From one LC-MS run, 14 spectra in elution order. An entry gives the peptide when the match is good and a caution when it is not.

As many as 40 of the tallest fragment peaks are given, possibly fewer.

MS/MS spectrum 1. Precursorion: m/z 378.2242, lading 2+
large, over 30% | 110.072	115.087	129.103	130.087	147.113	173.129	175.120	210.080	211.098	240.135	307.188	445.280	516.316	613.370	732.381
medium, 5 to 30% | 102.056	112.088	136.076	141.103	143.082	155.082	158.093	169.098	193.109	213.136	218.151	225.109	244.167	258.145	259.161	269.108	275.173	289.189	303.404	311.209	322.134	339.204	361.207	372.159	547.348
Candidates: {"AAPAAVQK": 0.99}
Elemental formula: C33H58N10O10
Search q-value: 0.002
Species: Drosophila melanogaster
Measured neutral mass: 754.434 Da
Residues the ladder does not order: A5-V6
Labelled peaks: 129.103 y1-18, 307.188 y6^2, 516.316 y5, 147.113 y1, 130.087 y1-17, 115.087 a2, 613.370 y6, 240.135 b3, 445.280 y4, 143.082 b2, 258.145 y2-17, 339.204 internal PAAV, 275.173 y2

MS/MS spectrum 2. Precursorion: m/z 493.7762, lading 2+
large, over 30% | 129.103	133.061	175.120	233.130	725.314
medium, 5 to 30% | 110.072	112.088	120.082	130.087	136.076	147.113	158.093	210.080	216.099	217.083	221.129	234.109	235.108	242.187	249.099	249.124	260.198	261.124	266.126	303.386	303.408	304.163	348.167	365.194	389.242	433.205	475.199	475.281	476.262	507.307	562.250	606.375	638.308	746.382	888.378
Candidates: {"LKQHVFTN": 0.98}
Elemental formula: C45H71N13O12
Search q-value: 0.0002
Species: Drosophila melanogaster
Measured neutral mass: 985.538 Da
Residues the ladder does not order: L1-K2, Q3-H4
Labelled peaks: 133.061 y1, 234.109 y2, 120.082 immonium F, 110.072 immonium H, 217.083 y2-17, 242.187 b2, 365.194 internal QHV, 606.375 b5, 507.307 b4, 216.099 y2-18

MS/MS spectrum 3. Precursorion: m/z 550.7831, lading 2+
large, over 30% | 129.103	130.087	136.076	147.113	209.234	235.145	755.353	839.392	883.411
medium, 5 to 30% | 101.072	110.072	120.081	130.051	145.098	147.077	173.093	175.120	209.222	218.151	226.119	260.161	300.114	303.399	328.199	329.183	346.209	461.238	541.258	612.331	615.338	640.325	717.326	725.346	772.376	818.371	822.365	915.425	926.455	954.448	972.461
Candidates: {"C(pyrocam)RLQVDQAK": 0.75}
Measured neutral mass: 1099.552 Da
Labelled peaks: 755.353 b6, 883.411 b7, 147.113 y1, 129.103 y1-18, 130.087 y1-17, 218.151 y2, 954.448 b8, 926.455 a8, 541.258 b4, 329.183 y3-17, 640.325 b5, 328.199 y3-18, 101.072 immonium Q, 346.209 y3, 612.331 a5, 300.114 b2, 461.238 y4

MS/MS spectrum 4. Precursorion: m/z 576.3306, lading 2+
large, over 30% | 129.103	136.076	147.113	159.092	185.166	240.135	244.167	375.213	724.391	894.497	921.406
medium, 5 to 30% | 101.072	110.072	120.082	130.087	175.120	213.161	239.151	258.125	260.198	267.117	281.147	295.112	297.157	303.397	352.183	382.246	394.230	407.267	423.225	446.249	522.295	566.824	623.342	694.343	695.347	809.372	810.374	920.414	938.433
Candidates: {"QKGITSEFLK with an M+1 precursor": 0.99}
Elemental formula: C52H87N13O16
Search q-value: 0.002
Measured neutral mass: 1150.647 Da (M+1 peak)
Residues the ladder does not order: Q1-K2, G3-I4, S6-E7
Labelled peaks: 129.103 y1-18, 894.497 y8, 147.113 y1, 724.391 y6, 240.135 b2-17, 130.087 y1-17, 239.151 b2-18, 566.824 parent-18^2, 101.072 a1, 120.082 immonium F, 260.198 y2, 623.342 y5, 407.267 y3, 297.157 b3-17

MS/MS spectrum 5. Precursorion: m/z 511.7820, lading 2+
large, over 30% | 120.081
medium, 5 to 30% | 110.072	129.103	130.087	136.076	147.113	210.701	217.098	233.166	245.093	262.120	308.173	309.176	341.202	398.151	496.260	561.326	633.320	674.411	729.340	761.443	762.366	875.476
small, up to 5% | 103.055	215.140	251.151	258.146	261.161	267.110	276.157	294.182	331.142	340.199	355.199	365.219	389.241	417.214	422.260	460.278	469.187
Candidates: {"FNSLTALEK": 0.99}
Elemental formula: C46H75N11O15
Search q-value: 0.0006
Measured neutral mass: 1021.549 Da
Residues the ladder does not order: F1-N2
Labelled peaks: 120.081 immonium F, 761.443 y7, 129.103 y1-18, 561.326 y5, 147.113 y1, 130.087 y1-17, 262.120 b2, 245.093 b2-17, 674.411 y6, 460.278 y4, 389.241 y3, 258.146 y2-18, 276.157 y2, 331.142 b3-18, 215.140 internal LT

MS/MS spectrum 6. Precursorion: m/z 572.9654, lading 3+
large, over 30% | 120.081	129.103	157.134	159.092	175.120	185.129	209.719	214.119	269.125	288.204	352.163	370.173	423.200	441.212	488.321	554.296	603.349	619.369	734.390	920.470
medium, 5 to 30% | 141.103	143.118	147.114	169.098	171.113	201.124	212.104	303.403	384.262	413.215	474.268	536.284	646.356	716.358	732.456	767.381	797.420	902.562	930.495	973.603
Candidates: {"KVPEANSAWMDTVIR": 0.90}
Elemental formula: C75H121N21O23S
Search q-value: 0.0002
Measured neutral mass: 1715.874 Da
Residues the ladder does not order: K1-A8, T12-V13
Labelled peaks: 734.390 y6, 159.092 immonium W, 603.349 y5, 920.470 y7, 175.120 y1, 488.321 y4, 288.204 y2, 797.420 b8

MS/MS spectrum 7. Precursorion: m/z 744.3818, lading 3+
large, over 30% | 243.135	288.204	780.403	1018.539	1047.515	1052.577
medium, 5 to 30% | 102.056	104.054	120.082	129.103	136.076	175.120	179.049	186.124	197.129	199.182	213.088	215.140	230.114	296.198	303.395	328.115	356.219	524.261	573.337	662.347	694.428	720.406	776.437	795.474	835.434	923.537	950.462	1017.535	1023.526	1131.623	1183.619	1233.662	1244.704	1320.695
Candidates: {"IIRDPVTQEMPDDFAVDIR with an M+1 precursor": 0.99}
Elemental formula: C97H156N26O32S
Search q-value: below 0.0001
Species: Drosophila melanogaster
Measured neutral mass: 2230.124 Da (M+1 peak)
Residues the ladder does not order: I1-V6, A15-D17
Labelled peaks: 1047.515 y9, 288.204 y2, 1052.577 b9, 694.428 b6, 197.129 internal PV, 104.054 immonium M, 120.082 immonium F, 720.406 y6, 835.434 y7, 1183.619 b10, 175.120 y1, 199.182 a2, 230.114 internal TQ, 950.462 y8, 795.474 b7, 573.337 y5, 213.088 internal DP, 102.056 immonium E, 524.261 y9^2, 923.537 b8, 328.115 internal PDD

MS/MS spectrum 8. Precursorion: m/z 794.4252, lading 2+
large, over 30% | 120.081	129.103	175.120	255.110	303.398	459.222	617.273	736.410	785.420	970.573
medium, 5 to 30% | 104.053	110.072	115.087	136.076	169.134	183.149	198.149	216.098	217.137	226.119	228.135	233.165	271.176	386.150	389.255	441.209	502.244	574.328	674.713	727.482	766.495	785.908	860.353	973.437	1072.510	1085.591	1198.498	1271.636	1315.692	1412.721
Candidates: {"DRMVDNEIVNILR with an M+1 precursor": 0.99}
Elemental formula: C66H115N21O22S
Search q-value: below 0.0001
Measured neutral mass: 1586.836 Da (M+1 peak)
Residues the ladder does not order: M3-V4, N6-E7, N10-L12
Labelled peaks: 970.573 y8, 617.273 b5, 175.120 y1, 736.410 y12^2, 255.110 b2-17, 785.420 parent-17^2, 386.150 b3-17, 1085.591 y9, 727.482 y6, 1315.692 y11, 1412.721 b12, 104.053 immonium M, 271.176 y2-17, 860.353 b7, 1072.510 b9, 228.135 internal NI, 502.244 b4, 973.437 b8

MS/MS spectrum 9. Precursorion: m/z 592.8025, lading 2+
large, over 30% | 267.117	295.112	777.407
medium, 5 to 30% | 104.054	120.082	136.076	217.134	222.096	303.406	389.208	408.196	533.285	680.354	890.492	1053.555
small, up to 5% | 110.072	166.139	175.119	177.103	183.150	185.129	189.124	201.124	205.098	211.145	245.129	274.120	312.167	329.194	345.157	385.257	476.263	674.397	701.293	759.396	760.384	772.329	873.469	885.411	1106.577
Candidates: {"MYLPFGFGPR": 0.99}
Elemental formula: C58H81N13O12S
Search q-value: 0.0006
Species: Drosophila melanogaster
Measured neutral mass: 1183.590 Da
Residues the ladder does not order: G8-P9
Labelled peaks: 777.407 y7, 267.117 a2, 295.112 b2, 890.492 y8, 680.354 y6, 533.285 y5, 136.076 immonium Y, 120.082 immonium F, 104.054 immonium M, 1053.555 y9, 389.208 y7^2, 217.134 internal PF-28, 408.196 b3, 177.103 internal FG-28, 760.384 y7-17, 245.129 internal PF, 312.167 y3-17, 329.194 y3, 873.469 y8-17, 476.263 y4, 183.150 internal LP-28, 205.098 internal FG, 175.119 y1, 211.145 internal LP

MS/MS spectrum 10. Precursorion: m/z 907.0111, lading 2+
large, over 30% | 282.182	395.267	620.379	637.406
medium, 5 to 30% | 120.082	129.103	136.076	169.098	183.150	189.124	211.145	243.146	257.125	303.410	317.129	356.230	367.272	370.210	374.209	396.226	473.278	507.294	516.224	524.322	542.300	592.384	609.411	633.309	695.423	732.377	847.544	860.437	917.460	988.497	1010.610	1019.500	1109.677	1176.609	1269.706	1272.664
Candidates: {"KNPALIPLYVC(cam)VGAGAIG": 0.90}
Elemental formula: C83H137N21O22S
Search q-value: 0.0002
Species: Drosophila melanogaster
Measured neutral mass: 1812.008 Da
Residues the ladder does not order: K1-N2, P3-L5, P7-L8, V12-A16, I17-G18
Labelled peaks: 637.406 b6, 620.379 b6-17, 282.182 internal PAL, 395.267 internal PALI, 524.322 b5, 374.209 internal PLY, 732.377 internal PLYVC(cam)V, 1109.677 b10, 257.125 internal GAGA, 1010.610 b9, 473.278 internal PLYV, 633.309 internal PLYVC(cam), 396.226 internal NPAL, 847.544 b8, 136.076 immonium Y, 507.294 b5-17, 1269.706 b11, 189.124 y2, 317.129 internal C(cam)VG, 243.146 b2, 1176.609 y12, 609.411 a6

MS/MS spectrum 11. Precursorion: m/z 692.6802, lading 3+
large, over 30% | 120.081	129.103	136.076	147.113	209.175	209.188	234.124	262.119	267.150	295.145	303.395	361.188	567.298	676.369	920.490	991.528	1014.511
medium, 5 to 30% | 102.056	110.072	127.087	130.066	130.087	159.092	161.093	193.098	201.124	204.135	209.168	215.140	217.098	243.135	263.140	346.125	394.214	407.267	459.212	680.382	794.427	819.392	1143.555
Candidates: {"NFVLTEDLEGYNIC(cam)FLK with an M+1 precursor": 0.99}
Elemental formula: C95H143N21O29S
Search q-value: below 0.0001
Measured neutral mass: 2075.019 Da (M+1 peak)
Residues the ladder does not order: N1-F2, L4-D7, G10-Y11, F15-L16
Labelled peaks: 120.081 immonium F, 136.076 immonium Y, 361.188 b3, 234.124 a2, 262.119 b2, 129.103 y1-18, 1014.511 y8, 147.113 y1, 567.298 y4, 794.427 y6, 680.382 y5, 102.056 immonium E, 130.087 y1-17, 407.267 y3, 1143.555 y9, 819.392 b7, 204.135 y3^2, 459.212 internal LTED, 215.140 internal LT, 243.135 internal LE, 346.125 internal TED

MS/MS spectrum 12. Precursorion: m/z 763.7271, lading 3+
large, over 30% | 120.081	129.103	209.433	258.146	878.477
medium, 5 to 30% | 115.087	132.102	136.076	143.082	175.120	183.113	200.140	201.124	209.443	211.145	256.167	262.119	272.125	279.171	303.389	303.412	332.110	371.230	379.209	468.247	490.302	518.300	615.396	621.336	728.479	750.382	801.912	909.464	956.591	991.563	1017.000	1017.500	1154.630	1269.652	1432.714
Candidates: {"AALSEDVGLYDYLKEEIGFR with an M+1 precursor": 0.99}
Elemental formula: C104H158N24O34
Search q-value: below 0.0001
Species: Drosophila melanogaster
Measured neutral mass: 2288.159 Da (M+1 peak)
Residues the ladder does not order: S4-V7, G8-L9, E16-I17, G18-F19
Labelled peaks: 120.081 immonium F, 878.477 y7, 258.146 internal KE, 1432.714 y11, 143.082 b2, 136.076 immonium Y, 332.110 internal SED, 1269.652 y10, 750.382 y6, 115.087 a2, 175.120 y1, 991.563 y8, 1017.500 y17^2+i, 371.230 internal LKE, 1154.630 y9, 201.124 internal LS, 801.912 y13^2, 256.167 b3, 621.336 y5, 1017.000 y17^2, 379.209 y3, 272.125 internal DVG, 183.113 internal LS-18

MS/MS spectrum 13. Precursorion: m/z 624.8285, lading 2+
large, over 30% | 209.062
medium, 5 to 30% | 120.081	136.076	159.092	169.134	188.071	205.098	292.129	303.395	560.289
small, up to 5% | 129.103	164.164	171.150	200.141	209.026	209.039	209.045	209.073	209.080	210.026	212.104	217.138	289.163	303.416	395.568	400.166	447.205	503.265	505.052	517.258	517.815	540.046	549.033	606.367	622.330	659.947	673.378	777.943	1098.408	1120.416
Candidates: {"IPYWLIGNSW": 0.80}
Measured neutral mass: 1247.642 Da
Labelled peaks: 136.076 immonium Y, 560.289 b4, 159.092 immonium W, 205.098 y1, 292.129 y2, 673.378 b5

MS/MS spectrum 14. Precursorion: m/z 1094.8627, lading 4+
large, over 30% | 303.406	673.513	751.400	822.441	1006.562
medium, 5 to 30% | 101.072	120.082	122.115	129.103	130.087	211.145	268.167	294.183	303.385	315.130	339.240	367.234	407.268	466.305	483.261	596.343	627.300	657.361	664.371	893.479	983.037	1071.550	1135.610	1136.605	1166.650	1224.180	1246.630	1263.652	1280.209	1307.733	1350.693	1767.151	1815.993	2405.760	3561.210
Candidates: {"LLIDVREPEELKETGQIPASINIPLGVVSQELAASEQLFK with an M+2 precursor": 0.90}
Elemental formula: C196H325N49O63
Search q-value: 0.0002
Species: Drosophila melanogaster
Measured neutral mass: 4375.422 Da (M+2 peak)
Residues the ladder does not order: L1-L11, K12-I21, N22-I23, P24-V28, F39-K40
Labelled peaks: 822.441 y7, 1006.562 y9, 751.400 y6, 893.479 y8, 268.167 y4^2, 294.183 y2, 483.261 internal PASIN, 211.145 internal IP, 1350.693 y12, 596.343 internal PASINI, 120.082 immonium F, 1280.209 b23^2, 1263.652 y11, 367.234 internal PLGV, 129.103 y1-18, 1166.650 b21^2, 130.087 y1-17, 466.305 internal PLGVV, 1815.993 y17, 1136.605 y10+i, 1135.610 y10, 407.268 y3, 664.371 y5, 1246.630 y11-17, 1307.733 b11, 101.072 immonium Q

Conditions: The sample comes from Drosophila melanogaster. The study maps mitochondrial protein methylation in Drosophila larvae using stable isotope labelling of amino acids in flies (methyl-SILAF) on holidic food. These runs appear to test whether folate species contribute methyl groups to proteins: larvae were fed heavy-labelled serine and total lysates were compared with a background run. Peptides were generated by digestion with trypsin. How were the ions fragmented? By HCD.